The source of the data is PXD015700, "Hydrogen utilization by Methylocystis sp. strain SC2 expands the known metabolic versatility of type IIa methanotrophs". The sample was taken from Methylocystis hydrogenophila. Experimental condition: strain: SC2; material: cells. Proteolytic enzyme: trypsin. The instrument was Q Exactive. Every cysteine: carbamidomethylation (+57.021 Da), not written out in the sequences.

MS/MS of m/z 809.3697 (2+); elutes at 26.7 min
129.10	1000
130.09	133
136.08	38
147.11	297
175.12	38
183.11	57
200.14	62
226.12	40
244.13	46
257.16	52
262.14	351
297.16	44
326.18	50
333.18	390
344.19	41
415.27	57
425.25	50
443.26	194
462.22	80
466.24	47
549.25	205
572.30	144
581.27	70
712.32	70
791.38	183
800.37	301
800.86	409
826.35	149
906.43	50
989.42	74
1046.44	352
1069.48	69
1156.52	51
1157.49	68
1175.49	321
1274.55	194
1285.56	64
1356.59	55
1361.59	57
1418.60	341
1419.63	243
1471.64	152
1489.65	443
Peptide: KAGSVEGYNYSEADK
Confidence: very strong
Elemental formula: C69H104N18O27
Calculated mass: 1616.7318 Da
Precursor mass error: -4.3 ppm
Bonds covered: 14 of 14
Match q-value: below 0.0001
Source protein: Cytochrome c family protein (EHO51_06525, A0A3G8M5I0)
Precursor neutral mass: 1616.725 Da
Order taken from the database: none
Fragment ions: 129.10 (y1-18), 1489.65 (y14), 800.86 (prec-17^2+), 333.18 (y3), 1046.44 (y9), 262.14 (y2), 1418.60 (y13), 1175.49 (y10), 800.37 (prec-18^2+), 147.11 (y1), 549.25 (y5), 443.26 (b5), 1274.55 (y11), 1471.64 (b14), 826.35 (y7), 572.30 (b6), 130.09 (y1-17), 462.22 (y4), 989.42 (y8), 712.32 (y6), 1069.48 (b10), 1285.56 (b12), 200.14 (b2), 415.27 (a5), 183.11 (b2-17), 1361.59 (y12), 1356.59 (b13), 257.16 (b3), 1156.52 (b11), 326.18 (b4-18), 425.25 (b5-18), 906.43 (b9), 244.13 (y2-18), 344.19 (b4), 136.08 (immonium Y)